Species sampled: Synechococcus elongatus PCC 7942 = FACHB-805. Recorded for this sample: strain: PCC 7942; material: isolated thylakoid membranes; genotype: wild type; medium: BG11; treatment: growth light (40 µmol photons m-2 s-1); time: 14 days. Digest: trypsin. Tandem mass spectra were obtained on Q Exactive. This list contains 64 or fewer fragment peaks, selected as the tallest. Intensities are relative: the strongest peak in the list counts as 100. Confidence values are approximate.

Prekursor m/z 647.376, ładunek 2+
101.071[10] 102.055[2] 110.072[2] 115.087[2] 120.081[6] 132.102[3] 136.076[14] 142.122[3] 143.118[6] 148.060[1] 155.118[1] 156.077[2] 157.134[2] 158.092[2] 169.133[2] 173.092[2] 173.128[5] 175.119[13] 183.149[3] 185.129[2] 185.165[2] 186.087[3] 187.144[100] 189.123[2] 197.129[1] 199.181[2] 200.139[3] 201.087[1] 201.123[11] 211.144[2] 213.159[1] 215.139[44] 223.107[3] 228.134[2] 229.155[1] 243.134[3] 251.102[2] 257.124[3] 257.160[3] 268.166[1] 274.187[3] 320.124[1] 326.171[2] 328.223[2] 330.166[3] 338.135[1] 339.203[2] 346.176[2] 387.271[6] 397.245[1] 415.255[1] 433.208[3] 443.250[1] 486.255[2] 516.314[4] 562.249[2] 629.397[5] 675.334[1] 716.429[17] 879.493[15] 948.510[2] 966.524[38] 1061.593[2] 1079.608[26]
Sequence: TLLSYSLELVR
Posterior probability: 99%
Calculated mass: 1292.7340 Da
Fragment matches:
* 187.144 = a2
* 215.139 = b2
* 966.524 = y8
* 1079.608 = y9
* 716.429 = y6
* 879.493 = y7
* 136.076 = Imm-Y
* 175.119 = y1
* 201.123 = int(LS)
* 387.271 = y3
* 173.128 = int(LS-CO)
* 629.397 = y5
* 516.314 = y4
* 223.107 = int(SY-CO)
* 330.166 = int(SLE)
* 243.134 = int(LE)
* 274.187 = y2
* 257.160 = y2-NH3
* 185.165 = int(LV-CO)
* 102.055 = Imm-E
* 251.102 = int(SY)
* 948.510 = y8-H2O
* 158.092 = y1-NH3
* 1061.593 = y9-H2O
* 328.223 = b3
* 397.245 = b4-H2O
* 213.159 = int(LV)
* 320.124 = int(SYS-H2O)
* 443.250 = int(SLEL)
* 338.135 = int(SYS)
* 415.255 = b4
* 197.129 = b2-H2O